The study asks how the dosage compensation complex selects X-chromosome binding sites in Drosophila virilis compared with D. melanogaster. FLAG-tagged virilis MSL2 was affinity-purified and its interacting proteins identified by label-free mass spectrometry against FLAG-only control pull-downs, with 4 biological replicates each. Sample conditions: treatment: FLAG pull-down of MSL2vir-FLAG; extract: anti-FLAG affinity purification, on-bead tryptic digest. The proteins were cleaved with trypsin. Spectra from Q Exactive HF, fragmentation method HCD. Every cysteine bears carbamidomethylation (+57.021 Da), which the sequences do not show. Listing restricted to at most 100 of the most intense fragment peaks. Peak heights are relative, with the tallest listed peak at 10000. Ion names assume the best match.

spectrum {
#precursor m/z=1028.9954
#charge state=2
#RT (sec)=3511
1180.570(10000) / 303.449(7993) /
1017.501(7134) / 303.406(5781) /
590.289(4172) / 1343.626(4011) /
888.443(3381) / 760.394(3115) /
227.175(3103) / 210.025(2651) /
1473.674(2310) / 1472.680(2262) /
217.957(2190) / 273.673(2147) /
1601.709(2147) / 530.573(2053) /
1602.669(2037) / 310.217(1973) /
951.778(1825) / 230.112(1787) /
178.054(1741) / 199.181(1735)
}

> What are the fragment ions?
{"y5+": 590.289, "y7+": 760.394, "y8+": 888.443, "y9+": 1017.501, "y10+": 1180.570, "y11+": 1343.626, "y12+": 1472.680, "y13+": 1601.709, "b2+": 227.175, "b3-H2O+": 310.217, "a2+": 199.181, "int TQ": 230.112, "y12+ M+1": 1473.674}

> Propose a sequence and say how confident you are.
LLTQEEYYEQAVNETAR, 0.99

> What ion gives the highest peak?
That's y10+ at m/z 1180.570, in other words the last 10 residues (YEQAVNETAR), charge 1+.

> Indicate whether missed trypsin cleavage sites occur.
No.